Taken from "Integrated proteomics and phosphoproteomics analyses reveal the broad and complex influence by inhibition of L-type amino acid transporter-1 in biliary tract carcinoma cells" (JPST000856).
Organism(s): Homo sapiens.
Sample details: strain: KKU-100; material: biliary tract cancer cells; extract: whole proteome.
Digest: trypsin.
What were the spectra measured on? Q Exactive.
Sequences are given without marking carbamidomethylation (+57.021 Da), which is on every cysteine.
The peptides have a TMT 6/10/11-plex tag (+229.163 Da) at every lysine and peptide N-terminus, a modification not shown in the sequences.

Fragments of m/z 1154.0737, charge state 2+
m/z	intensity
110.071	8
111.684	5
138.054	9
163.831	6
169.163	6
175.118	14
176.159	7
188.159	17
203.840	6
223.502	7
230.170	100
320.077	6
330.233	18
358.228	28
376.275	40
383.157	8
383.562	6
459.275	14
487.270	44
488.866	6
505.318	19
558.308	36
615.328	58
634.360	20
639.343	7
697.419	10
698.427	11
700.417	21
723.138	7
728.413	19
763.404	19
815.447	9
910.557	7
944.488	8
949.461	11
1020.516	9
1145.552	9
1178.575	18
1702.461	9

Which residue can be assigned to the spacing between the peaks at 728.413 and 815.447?
The residue matching the gap of 87.034 is serine (S), residue mass 87.032.

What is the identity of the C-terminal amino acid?
Lysine (K).

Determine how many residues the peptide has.
A total of 18 residues.

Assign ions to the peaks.
m/z 376.275: y1
m/z 505.318: y2
m/z 634.360: y3
m/z 763.404: y4
m/z 949.461: y6
m/z 1178.575: y9
m/z 358.228: b1
m/z 487.270: b2
m/z 558.308: b3
m/z 615.328: b4
m/z 728.413: b5
m/z 815.447: b6
m/z 944.488: b7
m/z 330.233: a1
m/z 459.275: a2
m/z 700.417: a5
m/z 1145.552: parent-NH3++
m/z 230.170: cleaved tag

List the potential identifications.
QEAGISEGQGTAGEEEEK [0.99]

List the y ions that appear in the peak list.
y1, y2, y3, y4, y6 and y9.

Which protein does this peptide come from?
Density-regulated protein (DENR, O43583), residues 76 to 93.